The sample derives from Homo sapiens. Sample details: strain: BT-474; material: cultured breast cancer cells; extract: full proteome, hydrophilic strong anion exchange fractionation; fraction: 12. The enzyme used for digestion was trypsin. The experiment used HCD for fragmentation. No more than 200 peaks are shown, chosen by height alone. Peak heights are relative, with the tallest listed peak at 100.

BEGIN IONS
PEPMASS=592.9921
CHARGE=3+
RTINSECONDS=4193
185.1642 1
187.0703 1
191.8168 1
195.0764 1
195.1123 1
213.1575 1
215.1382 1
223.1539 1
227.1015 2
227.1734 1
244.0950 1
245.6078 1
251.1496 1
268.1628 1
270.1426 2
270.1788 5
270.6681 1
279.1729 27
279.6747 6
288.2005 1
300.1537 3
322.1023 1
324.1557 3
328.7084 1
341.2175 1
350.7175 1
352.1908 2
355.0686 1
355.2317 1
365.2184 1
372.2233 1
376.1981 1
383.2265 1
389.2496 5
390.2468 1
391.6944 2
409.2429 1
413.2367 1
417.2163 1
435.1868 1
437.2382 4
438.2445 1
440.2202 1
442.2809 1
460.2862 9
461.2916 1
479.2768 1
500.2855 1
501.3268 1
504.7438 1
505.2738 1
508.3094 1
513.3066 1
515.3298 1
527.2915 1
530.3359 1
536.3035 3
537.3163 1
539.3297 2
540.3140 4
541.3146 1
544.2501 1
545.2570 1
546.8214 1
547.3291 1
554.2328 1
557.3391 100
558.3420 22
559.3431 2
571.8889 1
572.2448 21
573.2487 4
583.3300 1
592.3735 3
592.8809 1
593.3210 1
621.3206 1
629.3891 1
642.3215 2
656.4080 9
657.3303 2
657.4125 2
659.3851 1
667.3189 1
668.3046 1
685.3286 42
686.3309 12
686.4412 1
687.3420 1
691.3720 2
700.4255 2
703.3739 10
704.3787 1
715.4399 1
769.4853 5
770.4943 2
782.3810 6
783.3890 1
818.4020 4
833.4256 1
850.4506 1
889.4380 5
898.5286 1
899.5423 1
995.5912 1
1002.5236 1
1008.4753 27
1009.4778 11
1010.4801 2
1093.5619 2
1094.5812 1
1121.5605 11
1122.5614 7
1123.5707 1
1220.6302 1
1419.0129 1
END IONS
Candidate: [Carbamyl]-DYLHLPPEIVPATLR
Certainty: secure
PTMs: carbamylation on the N-terminus
Error: -1.4 ppm
Matched intensity: 85%
Bond coverage: 12 of 14
Source protein: Small ribosomal subunit protein eS10 (RPS10, P46783)
Precursor neutral mass: 1775.954 Da
Order taken from the database: D1-Y2, L14-R15
Marked peaks: 288.2005 is y2 | 389.2496 is y3 | 460.2862 is y4 | 557.3391 is y5 | 279.1729 is y5++ | 656.4080 is y6 | 328.7084 is y6++ | 769.4853 is y7 | 898.5286 is y8 | 995.5912 is y9 | 546.8214 is y10++ | 322.1023 is b2 | 435.1868 is b3 | 572.2448 is b4 | 685.3286 is b5 | 782.3810 is b6 | 391.6944 is b6++ | 440.2202 is b7++ | 1008.4753 is b8 | 504.7438 is b8++ | 1121.5605 is b9 | 1220.6302 is b10 | 372.2233 is y3-NH3 | 442.2809 is y4-H2O | 539.3297 is y5-H2O | 540.3140 is y5-NH3 | 554.2328 is b4-H2O | 667.3189 is b5-H2O | 544.2501 is a4 | 657.3303 is a5 | 1093.5619 is a9 | 185.1642 is IV-CO internal | 195.1123 is PP internal | 213.1575 is IV internal | 215.1382 is TL internal | 223.1539 is LH-CO internal | 227.1015 is PE internal | 251.1496 is LH internal | 268.1628 is VPA internal | 270.1426 is PAT internal | 324.1557 is PPE internal | 383.2265 is PATL internal | 437.2382 is LPPE internal | 536.3035 is PPEIV internal | 279.6747 is y5++ isotope | 438.2445 is LPPE internal isotope | 461.2916 is y4 isotope | 541.3146 is y5-NH3 isotope | 545.2570 is a4 isotope | 558.3420 is y5 isotope | 559.3431 is y5 2nd isotope | 573.2487 is b4 isotope | 657.4125 is y6 isotope | 686.3309 is b5 isotope | 770.4943 is y7 isotope | 783.3890 is b6 isotope | 1009.4778 is b8 isotope | 1010.4801 is b8 2nd isotope | 1122.5614 is b9 isotope | 1123.5707 is b9 2nd isotope